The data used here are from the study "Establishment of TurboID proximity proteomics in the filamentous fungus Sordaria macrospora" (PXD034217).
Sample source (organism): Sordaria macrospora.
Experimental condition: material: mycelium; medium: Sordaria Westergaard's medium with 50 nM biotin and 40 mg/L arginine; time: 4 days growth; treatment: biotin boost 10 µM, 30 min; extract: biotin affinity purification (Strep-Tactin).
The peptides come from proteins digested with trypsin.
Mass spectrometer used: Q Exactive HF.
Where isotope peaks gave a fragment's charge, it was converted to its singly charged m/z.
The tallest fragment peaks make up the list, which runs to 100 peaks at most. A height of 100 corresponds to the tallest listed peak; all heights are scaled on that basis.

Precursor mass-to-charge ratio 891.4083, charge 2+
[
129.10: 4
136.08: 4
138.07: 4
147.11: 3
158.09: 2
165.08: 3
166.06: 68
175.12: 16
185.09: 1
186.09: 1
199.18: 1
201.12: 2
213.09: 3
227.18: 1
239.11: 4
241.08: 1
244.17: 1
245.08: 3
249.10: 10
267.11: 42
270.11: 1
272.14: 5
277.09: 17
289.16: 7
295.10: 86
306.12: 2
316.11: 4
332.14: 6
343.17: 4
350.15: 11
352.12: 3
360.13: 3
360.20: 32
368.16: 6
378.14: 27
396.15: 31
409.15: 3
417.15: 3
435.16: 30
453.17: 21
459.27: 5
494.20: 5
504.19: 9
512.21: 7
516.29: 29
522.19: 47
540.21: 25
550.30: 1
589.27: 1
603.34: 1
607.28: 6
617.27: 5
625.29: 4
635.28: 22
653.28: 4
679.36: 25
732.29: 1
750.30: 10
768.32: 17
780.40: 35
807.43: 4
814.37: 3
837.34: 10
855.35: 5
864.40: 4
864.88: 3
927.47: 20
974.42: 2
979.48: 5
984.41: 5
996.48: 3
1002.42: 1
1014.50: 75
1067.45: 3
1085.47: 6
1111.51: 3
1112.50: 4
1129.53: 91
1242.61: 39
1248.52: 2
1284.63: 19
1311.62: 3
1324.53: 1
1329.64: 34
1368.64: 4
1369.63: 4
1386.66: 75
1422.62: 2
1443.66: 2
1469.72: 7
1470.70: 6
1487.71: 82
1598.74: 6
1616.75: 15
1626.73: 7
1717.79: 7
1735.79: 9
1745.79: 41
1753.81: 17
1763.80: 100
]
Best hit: [Formyl]-HETGSIDSFTYGVANR
Probability: 0.85
Mods: formylation on the N-terminus
Formula: C76H112N22O28
Calculated monoisotopic mass: 1780.8016 Da
Backbone bonds with an ion: 15 of 15
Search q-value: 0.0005
Protein: Glutamine synthetase (SMACR_06609, A0A8S8ZPY6)
Neutral mass: 1780.802 Da
Fragment ions: 1129.53 is y10, 295.10 is b2, 1487.71 is y14, 1014.50 is y9, 1386.66 is y13, 166.06 is b1, 522.19 is b5-H2O, 267.11 is a2, 1242.61 is y11, 780.40 is y7, 1329.64 is y12, 360.20 is y3, 396.15 is b3, 435.16 is b4-H2O, 516.29 is y5, 378.14 is b3-H2O, 540.21 is b5, 679.36 is y6, 635.28 is b6-H2O, 453.17 is b4, 927.47 is y8, 277.09 is b2-H2O, 768.32 is b7, 175.12 is y1, 1616.75 is y15, 750.30 is b7-H2O, 837.34 is b8-H2O, 1469.72 is y14-H2O, 512.21 is a5, 289.16 is y2, 368.16 is a3, 1598.74 is y15-H2O, 855.35 is b8, 459.27 is y4, 984.41 is b9-H2O, 272.14 is y2-NH3, 138.07 is a1, 136.08 is immonium Y, 343.17 is y3-NH3, 1112.50 is y10-NH3, 1369.63 is y13-NH3, 1111.51 is y10-H2O, 1311.62 is y12-H2O, 996.48 is y9-H2O, 974.42 is a9, 158.09 is y1-NH3, 1422.62 is b13, 201.12 is internal SI, 1248.52 is b11-H2O, 1002.42 is b9, 186.09 is internal AN